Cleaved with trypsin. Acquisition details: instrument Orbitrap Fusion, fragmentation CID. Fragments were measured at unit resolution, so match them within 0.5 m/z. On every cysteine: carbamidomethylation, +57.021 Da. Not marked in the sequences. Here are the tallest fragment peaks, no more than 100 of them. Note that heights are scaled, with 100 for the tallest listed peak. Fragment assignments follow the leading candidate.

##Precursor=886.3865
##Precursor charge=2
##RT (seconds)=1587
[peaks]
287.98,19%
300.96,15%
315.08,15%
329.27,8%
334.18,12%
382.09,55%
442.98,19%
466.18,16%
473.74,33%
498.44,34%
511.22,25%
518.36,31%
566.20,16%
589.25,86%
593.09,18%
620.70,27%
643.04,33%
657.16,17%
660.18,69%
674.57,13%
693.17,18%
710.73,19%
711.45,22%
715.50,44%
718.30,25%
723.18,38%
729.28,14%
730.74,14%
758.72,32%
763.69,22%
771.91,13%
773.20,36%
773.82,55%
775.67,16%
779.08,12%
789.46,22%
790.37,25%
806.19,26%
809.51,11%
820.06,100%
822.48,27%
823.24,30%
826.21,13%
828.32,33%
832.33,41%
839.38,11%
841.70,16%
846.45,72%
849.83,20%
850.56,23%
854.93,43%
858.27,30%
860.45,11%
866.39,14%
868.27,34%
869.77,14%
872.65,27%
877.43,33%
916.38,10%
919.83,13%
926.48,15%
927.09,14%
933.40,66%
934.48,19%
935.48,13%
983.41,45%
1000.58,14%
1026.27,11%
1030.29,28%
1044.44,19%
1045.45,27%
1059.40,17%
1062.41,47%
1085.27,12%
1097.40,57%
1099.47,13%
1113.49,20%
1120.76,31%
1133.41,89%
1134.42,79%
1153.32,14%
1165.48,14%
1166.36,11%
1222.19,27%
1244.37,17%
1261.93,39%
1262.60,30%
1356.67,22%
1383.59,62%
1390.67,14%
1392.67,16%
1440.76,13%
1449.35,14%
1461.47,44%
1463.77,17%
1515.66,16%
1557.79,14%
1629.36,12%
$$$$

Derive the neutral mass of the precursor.
(m/z − 1.00728) × 2 = 1770.758 Da.

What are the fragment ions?
y5 = 518.36; y6 = 589.25; y7 = 660.18; y8 = 789.46; y9 = 846.45; y10 = 933.40; y11 = 1062.41; y12 = 1133.41; y14 = 1390.67; y15 = 1461.47; b3 = 382.09; b4 = 511.22; b7 = 839.38; b8 = 926.48; b9 = 983.41; y3-H2O = 315.08; y10-NH3 = 916.38; y11-H2O = 1044.44; y11-NH3 = 1045.45; b6-NH3 = 693.17; b11-H2O = 1165.48; precursor-H2O++ = 877.43; y10 iso1 = 934.48; y12 iso1 = 1134.42

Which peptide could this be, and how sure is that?
#1 M(+15.99)YAEQAESGEAAQGGEK, 99%